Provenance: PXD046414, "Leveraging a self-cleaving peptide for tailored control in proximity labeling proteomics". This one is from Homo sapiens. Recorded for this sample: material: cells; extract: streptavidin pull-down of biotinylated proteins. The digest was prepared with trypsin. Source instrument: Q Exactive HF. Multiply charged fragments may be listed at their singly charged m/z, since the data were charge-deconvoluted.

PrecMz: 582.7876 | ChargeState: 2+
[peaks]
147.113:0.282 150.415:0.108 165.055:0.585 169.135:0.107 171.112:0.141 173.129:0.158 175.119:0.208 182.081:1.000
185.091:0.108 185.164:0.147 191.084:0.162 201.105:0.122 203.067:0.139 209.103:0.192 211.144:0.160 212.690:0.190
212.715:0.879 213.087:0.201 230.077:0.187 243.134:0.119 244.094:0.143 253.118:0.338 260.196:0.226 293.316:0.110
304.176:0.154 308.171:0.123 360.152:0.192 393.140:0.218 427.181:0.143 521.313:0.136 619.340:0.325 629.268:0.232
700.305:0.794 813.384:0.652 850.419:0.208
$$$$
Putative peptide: NDYVHALVAY
Confidence: very strong
Mods: none
Elemental formula: C54H77N13O16
Calculated mass: 1163.5611 Da
Error: -0.4 ppm
Matched intensity: 39%
From protein: Protein arginine N-methyltransferase 1 (PRMT1, Q99873)
Position in protein: 278-287
Observed mass: 1163.561 Da
Peptide ends: one end was not made by the enzyme
Residues the ladder does not order: N1-D2, V4-H5
Fragment annotation: {"y1": 182.081, "b2": 230.077, "y2": 253.118, "internal VHA": 308.171, "b3": 393.140, "b5": 629.268, "b6": 700.305, "b7": 813.384}